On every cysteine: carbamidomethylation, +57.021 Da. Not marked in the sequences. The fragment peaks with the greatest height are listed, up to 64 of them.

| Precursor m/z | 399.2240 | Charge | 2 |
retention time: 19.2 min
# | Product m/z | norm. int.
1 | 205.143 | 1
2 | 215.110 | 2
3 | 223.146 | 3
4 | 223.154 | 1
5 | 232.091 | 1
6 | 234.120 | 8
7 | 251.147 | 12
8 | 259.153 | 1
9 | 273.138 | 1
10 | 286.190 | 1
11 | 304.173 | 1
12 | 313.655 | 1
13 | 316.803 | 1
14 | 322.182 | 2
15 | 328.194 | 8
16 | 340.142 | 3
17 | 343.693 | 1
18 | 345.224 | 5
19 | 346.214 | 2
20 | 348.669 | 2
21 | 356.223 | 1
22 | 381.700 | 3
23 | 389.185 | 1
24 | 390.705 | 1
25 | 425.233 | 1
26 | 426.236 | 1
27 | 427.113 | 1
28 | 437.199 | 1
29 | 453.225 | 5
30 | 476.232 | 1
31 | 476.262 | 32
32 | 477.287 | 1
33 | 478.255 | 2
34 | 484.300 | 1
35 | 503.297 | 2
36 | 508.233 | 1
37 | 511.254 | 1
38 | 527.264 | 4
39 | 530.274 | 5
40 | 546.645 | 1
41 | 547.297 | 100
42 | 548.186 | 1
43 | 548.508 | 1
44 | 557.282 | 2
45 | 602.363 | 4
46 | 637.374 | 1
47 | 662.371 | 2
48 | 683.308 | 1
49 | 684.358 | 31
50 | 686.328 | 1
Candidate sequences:
1) LHAMVAR: 0.70
Measured neutral mass: 796.433 Da
Assignments:
y5: 547.297
y4: 476.262
y6: 684.358
b2: 251.147
y3-NH3: 328.194
y3: 345.224
b4: 453.225
y5-NH3: 530.274
HAM internal: 340.142
b3: 322.182
parent-NH3++: 390.705
a2: 223.154
b3-H2O: 304.173
a4: 425.233

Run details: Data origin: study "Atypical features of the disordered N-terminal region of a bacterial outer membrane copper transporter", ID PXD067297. Origin (species): Caulobacter vibrioides NA1000. enzyme=trypsin. Acquisition instrument: timsTOF Pro.